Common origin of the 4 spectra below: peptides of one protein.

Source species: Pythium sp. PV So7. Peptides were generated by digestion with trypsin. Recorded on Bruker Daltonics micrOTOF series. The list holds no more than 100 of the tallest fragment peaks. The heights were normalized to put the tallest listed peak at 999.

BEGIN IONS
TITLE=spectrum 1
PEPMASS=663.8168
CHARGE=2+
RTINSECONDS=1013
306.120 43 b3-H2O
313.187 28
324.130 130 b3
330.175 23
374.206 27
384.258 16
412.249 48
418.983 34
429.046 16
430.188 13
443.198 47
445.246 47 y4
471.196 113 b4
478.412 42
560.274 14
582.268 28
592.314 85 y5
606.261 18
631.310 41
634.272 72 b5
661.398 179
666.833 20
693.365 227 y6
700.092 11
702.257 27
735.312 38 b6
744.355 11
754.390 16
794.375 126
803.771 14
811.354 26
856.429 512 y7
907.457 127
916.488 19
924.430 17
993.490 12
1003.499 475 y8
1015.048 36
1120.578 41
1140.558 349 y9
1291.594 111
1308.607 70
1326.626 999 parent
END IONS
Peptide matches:
#1 GEHFYTFAAQR - 0.99

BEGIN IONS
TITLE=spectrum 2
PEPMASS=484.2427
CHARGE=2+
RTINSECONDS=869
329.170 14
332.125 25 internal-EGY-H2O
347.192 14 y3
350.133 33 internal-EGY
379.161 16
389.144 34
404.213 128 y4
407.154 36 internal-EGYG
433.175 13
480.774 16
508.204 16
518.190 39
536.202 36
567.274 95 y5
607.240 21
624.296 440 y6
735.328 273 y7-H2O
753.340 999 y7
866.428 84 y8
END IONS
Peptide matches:
#1 TLEGYGEAK - 0.99

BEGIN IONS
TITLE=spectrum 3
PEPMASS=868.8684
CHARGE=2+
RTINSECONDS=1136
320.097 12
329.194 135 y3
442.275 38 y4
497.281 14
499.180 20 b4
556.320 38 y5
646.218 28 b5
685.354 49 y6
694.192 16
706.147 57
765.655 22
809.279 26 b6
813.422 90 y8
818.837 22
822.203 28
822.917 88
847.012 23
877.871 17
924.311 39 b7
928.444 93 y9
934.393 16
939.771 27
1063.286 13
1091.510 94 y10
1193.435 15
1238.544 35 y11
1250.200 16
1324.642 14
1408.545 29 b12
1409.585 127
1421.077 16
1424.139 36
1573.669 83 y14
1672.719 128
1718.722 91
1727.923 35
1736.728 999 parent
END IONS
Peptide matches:
#1 YYGDM[Oxidation]YDGAENLPGR - 0.99

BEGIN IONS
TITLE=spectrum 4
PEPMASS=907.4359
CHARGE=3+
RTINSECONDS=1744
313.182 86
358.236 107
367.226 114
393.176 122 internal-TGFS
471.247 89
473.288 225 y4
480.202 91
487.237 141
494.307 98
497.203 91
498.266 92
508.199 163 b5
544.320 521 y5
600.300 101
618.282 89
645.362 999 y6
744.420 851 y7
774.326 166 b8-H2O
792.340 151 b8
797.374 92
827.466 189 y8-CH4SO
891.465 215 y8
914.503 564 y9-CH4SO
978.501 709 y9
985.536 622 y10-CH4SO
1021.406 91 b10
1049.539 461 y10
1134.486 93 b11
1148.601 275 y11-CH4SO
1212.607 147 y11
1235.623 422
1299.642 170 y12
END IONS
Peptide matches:
#1 DTGFSQGVNDLTWSYASM[Oxidation]VTANLAR - 0.99

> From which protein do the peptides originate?
glucan 1,4-alpha-glucosidase (P43SY_011123, A0AAD5Q4I3, Pythium insidiosum).

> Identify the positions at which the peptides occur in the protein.
TLEGYGEAK (34-42), GEHFYTFAAQR (122-132), YYGDMYDGAENLPGR (247-261), DTGFSQGVNDLTWSYASMVTANLAR (359-383).

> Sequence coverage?
Covered: 60 of 392 residues = 15%.